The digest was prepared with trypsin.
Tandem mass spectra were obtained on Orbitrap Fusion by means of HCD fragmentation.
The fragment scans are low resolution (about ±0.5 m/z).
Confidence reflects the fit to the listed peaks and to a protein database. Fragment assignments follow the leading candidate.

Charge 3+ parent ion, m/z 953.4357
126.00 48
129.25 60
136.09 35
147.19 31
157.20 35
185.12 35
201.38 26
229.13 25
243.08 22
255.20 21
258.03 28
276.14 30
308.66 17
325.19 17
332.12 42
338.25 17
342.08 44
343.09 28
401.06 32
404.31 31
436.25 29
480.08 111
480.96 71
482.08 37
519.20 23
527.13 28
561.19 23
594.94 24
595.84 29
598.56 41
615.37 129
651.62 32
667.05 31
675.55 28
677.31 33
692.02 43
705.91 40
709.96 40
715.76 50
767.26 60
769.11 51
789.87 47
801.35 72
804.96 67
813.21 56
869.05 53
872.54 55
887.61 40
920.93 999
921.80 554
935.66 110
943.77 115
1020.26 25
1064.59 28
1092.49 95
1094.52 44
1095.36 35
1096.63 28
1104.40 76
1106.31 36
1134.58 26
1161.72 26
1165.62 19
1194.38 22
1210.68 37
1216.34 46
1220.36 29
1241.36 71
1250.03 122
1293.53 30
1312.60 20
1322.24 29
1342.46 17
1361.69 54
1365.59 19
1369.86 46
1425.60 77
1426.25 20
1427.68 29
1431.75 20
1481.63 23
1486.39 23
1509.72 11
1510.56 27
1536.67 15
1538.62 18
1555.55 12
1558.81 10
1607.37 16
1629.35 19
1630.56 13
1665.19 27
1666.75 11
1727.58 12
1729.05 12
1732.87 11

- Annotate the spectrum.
  147.19,y1
342.08,b5-H2O
615.37,y6
769.11,y15 2+
801.35,y8
935.66,b19 2+
1104.40,y11
1250.03,y24 2+
1293.53,y25 2+
1536.67,y15
1538.62,b16

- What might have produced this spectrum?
  GAGSSPLTSHAQVESESEDSTADPVSNAK
Probability correct: 99%

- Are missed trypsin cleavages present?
  None present.

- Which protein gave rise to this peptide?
  UBR-type domain-containing protein (XELAEV_18037980mg, A0A974HB40), residues 267 to 295 (not unique: other genes encoding it, 1).

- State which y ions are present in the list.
  y1, y6, y8, y11, y15, y24 and y25.

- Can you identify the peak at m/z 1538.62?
  m/z 1538.62 is identified as b16, representing the first 16 residues (GAGSSPLTSHAQVESE), charge 1+.